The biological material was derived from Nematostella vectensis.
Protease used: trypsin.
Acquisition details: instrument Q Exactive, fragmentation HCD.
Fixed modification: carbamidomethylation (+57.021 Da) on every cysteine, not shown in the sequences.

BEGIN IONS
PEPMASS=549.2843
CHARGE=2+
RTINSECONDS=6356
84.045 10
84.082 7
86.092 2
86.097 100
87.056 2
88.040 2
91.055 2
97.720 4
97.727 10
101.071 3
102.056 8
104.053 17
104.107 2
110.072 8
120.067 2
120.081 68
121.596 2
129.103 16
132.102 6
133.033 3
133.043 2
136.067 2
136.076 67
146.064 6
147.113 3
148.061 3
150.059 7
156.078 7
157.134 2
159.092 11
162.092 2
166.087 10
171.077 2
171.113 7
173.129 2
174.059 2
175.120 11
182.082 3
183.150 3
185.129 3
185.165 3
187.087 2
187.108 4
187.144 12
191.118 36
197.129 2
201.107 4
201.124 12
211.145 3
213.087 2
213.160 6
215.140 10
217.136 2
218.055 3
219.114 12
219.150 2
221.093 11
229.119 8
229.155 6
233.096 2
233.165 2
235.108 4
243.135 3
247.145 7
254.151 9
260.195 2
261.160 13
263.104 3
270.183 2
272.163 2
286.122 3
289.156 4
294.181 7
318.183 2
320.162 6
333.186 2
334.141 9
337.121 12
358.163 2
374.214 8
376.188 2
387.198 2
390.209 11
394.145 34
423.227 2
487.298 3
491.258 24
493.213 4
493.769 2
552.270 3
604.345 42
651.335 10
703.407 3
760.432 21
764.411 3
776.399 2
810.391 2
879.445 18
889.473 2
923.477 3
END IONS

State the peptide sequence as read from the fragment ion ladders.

Taking the precursor at m/z 549.2843 with its charge of 2+, we get a neutral mass of 1096.554 Da.

y fragments, read from the C-terminus, starting with one water and one proton (19.018):
y1 147.113: +128.095 = K
y2 294.181: +147.068 = F
y3 423.227: +129.046 = E
y4 552.270: +129.043 = E
y5 651.335: +99.065 = V
y6 764.411: +113.076 = L/I
y7 879.445: +115.034 = D
Beyond the last y ion, up to the whole peptide (MH+): 218.12 = maybe A + F; order not shown

From the N-terminus, the b series, with one proton (1.007) as its origin:
b2 219.114: +218.107 = maybe A + F; order not shown
b3 334.141: +115.027 = D

Together the steps give [218.107]DLVEEFK, with each open stretch written as its mass. L = Leu or Ile.

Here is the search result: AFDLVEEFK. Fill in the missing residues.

- AF: calculated 218.106, observed 218.107
Calculated mass 1096.544 Da; observed 1096.554 Da.

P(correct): 99%
Labelled peaks:
84.045 imm(E-H2O)
84.082 imm(K-NH3)
86.097 imm(L/I)
88.040 imm(D)
102.056 imm(E)
120.081 imm(F)
129.103 y1-H2O+
147.113 y1+
191.118 a2+
219.114 b2+
294.181 y2+
334.141 b3+
358.163 internal VEE
376.188 internal FDL
423.227 y3+
552.270 y4+
651.335 y5+
764.411 y6+
879.445 y7+